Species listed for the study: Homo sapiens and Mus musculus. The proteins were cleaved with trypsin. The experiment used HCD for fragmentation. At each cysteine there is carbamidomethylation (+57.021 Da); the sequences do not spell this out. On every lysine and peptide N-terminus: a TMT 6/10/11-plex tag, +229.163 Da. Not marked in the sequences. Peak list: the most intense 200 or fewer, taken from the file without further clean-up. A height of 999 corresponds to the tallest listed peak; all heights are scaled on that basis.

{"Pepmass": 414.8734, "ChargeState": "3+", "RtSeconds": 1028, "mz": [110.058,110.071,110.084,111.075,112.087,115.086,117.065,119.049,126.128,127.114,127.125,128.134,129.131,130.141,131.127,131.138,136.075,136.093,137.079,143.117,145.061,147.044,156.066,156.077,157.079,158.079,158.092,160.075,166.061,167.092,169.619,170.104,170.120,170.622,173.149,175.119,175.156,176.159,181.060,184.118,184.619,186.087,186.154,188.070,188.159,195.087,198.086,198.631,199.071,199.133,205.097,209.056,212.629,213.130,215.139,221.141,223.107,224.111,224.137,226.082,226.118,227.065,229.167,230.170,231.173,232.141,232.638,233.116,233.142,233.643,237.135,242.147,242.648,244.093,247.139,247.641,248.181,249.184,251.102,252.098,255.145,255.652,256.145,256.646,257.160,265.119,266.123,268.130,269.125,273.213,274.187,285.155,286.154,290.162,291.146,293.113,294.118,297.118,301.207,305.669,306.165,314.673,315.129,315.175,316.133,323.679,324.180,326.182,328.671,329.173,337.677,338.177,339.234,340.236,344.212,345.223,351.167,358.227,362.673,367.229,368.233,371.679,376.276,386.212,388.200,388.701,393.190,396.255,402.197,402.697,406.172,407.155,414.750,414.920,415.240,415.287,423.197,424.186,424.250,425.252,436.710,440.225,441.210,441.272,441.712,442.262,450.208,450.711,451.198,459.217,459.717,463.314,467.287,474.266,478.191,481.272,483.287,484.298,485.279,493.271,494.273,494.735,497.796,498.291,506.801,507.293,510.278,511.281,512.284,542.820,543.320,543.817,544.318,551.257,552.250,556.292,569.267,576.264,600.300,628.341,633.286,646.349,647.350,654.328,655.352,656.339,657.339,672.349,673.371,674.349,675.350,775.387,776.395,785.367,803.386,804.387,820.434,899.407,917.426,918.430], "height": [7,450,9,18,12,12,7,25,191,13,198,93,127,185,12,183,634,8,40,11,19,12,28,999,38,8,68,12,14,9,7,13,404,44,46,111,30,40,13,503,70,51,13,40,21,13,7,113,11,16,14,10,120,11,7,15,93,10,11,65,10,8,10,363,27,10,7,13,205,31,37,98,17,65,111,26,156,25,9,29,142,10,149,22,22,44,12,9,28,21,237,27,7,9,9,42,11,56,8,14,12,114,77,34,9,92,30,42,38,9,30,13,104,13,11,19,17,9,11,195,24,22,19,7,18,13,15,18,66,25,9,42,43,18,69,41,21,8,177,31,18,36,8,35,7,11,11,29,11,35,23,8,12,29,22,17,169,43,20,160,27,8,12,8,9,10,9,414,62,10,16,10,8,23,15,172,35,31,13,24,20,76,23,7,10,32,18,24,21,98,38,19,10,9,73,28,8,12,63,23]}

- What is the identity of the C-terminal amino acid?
  Histidine [H].

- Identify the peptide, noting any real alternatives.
  HGSYENAVH (99%)

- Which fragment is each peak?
  156.077 y1, 136.075 immonium Y, 184.118 b1^2+, 110.071 immonium H, 511.281 b3, 230.170 tag ion, 127.125 reporter, 367.229 b1, 126.128 reporter, 130.141 reporter, 131.138 reporter, 424.250 b2, 483.287 a3, 493.271 b3-H2O, 256.145 b3^2+, 255.145 y2, 129.131 reporter, 212.629 b2^2+, 247.139 b3-H2O^2+, 339.234 a1, 674.349 b4, 128.134 reporter, 223.107 internal SY-CO, 315.129 internal ENA, 646.349 a4, 803.386 b5, 184.619 b1^2+ iso1, 158.092 internal NA-CO, 402.197 b5^2+, 244.093 internal EN, 226.082 internal EN-H2O, 917.426 b6, 512.284 b3 iso1, 297.118 internal ENA-H2O, 186.087 internal NA, 265.119 internal YE-CO, 293.113 internal YE, 326.182 y3, 407.155 internal YEN, 137.079 immonium Y iso1, 328.671 b4-H2O^2+, 675.350 b4 iso1, 157.079 y1 iso1, 237.135 y2-H2O, 440.225 y4, 569.267 y5, 459.217 b6^2+, 656.339 b4-H2O, 425.252 b2 iso1, 337.677 b4^2+, 804.387 b5 iso1, 231.173 tag ion iso1, 285.155 internal NAV, 494.273 b3-H2O iso1, 247.641 b3-H2O^2+ iso1, 402.697 b5^2+ iso1, 368.233 b1 iso1, 918.430 b6 iso1, 459.717 b6^2+ iso1, 551.257 y5-H2O, 647.350 a4 iso1, 478.191 internal YENA, 256.646 b3^2+ iso1, 423.197 y4-NH3, 145.061 internal GS, 396.255 a2, 111.075 immonium H iso1, 657.339 b4-H2O iso1, 393.190 b5-H2O^2+, 340.236 a1 iso1, 338.177 b4^2+ iso1, 266.123 internal YE-CO iso1, 213.130 b2^2+ iso1, 294.118 internal YE iso1, 224.111 internal SY-CO iso1, 316.133 internal ENA iso1, 251.102 internal SY, 329.173 b4-H2O^2+ iso1, 494.735 b7^2+, 117.065 internal GS-CO

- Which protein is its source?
  T-complex protein 1 subunit alpha (Tcp1, P11983, Mus musculus), residues 542 to 550.

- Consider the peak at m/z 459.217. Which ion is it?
  You are looking at b6^2+ at m/z 459.217, which corresponds to the first 6 residues (HGSYEN), charge 2+.

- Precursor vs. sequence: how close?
  The expected m/z is 414.8737, making the error -0.7 ppm.

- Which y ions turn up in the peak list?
  y1, y2, y3, y4 and y5.